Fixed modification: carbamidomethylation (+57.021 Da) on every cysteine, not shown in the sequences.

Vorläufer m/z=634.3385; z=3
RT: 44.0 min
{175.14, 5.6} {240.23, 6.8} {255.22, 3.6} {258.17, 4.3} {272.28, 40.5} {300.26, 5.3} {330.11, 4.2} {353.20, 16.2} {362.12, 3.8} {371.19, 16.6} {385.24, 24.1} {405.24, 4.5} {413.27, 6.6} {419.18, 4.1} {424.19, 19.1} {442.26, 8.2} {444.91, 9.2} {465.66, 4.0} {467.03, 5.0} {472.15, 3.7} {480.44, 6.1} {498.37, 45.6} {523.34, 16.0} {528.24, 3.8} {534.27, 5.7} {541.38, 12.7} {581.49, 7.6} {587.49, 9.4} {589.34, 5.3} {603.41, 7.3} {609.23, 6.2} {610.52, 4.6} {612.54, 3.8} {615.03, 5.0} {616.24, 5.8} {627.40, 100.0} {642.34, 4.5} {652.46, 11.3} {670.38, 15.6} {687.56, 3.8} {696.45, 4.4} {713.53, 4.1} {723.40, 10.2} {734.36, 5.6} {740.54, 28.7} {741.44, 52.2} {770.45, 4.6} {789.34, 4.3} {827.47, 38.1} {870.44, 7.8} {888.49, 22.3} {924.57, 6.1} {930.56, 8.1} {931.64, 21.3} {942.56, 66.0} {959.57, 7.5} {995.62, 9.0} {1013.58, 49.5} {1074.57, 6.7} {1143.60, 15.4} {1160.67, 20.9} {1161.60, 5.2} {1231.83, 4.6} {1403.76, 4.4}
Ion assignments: 175.14: y1 +R, 272.28: y2 +P, 385.24: y3 +I, 498.37: y4 +L, 627.40: y5 +E, 740.54: y6 +L, 827.47: y7 +S, 942.56: y8 +D, 1013.58: y9 +A, 1160.67: y10 +F, 1231.83: y11 +A, 258.17: b2 +EQ, 371.19: b3 +L, 442.26: b4 +A, 541.38: b5 +V, 670.38: b6 +E, 741.44: b7 +A, 888.49: b8 +F, 444.91: b8^2, 959.57: b9 +A, 1074.57: b10 +D, 1161.60: b11 +S, 1403.76: b13 +LE, 255.22: y2-NH3, 924.57: y8-H2O, 995.62: y9-H2O, 240.23: b2-H2O, 353.20: b3-H2O, 424.19: b4-H2O, 523.34: b5-H2O, 652.46: b6-H2O, 723.40: b7-H2O, 870.44: b8-H2O, 642.34: a6, 1143.60: b11-H2O or y10-NH3
Candidate: EQLAVEAFADSLELIPR, confident, 99%
Modified residues: none
Elemental formula: C85H137N21O28
Theoretical neutral mass: 1899.9942 Da
Precursor mass error: -0.3 ppm
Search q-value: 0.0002
Precursor neutral mass: 1899.994 Da

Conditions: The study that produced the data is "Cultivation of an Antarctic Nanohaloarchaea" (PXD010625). Recorded for this sample: run type: fraction series; organism: Candidatus Nanohaloarchaeum antarcticus with Halorubrum lacusprofundi (enrichment co-culture); material: cells (whole cell protein extract); extract: SDS-PAGE gel slice, in-gel trypsin digest; fraction: gel slice 95-175 kDa. The peptides come from proteins digested with trypsin. The mass spectrometer used for acquisition was Orbitrap Fusion Lumos. The fragment scans are low resolution (about ±0.5 m/z).